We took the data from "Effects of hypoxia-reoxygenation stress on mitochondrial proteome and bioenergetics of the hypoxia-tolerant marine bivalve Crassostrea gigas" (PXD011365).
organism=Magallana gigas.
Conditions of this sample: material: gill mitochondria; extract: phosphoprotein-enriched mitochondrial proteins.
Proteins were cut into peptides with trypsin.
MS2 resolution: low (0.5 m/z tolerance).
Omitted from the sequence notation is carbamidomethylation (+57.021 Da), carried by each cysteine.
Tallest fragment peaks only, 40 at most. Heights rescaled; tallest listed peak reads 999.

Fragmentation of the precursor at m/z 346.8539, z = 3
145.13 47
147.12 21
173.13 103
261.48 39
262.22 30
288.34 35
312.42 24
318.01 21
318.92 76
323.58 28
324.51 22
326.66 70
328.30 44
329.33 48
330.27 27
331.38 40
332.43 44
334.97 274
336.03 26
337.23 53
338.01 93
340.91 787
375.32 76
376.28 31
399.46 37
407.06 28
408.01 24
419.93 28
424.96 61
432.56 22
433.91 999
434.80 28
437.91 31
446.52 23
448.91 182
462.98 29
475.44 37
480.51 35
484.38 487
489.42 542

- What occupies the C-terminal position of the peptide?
  The residue is lysine (K).

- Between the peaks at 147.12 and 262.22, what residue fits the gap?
  Gap of 115.10 observed, consistent with residue mass 115.03 for aspartate (D).

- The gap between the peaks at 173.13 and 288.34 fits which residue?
  Delta = 115.21; match: aspartate (D) (residue mass 115.03).

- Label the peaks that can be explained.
  y1 +K	147.12
y2 +D	262.22
y3 +I	375.32
y7^2	433.91
y8^2 +T	484.38
b2 +AT	173.13
b3 +D	288.34
p-18^3	340.91

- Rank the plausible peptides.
  ATDKTFIDK (99%)

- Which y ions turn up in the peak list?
  y1, y2, y3, y7 and y8.

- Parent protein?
  Myosin heavy chain, non-muscle (CGI_10008717, K1QXX7), residues 313 to 321.

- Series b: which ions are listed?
  b2 and b3.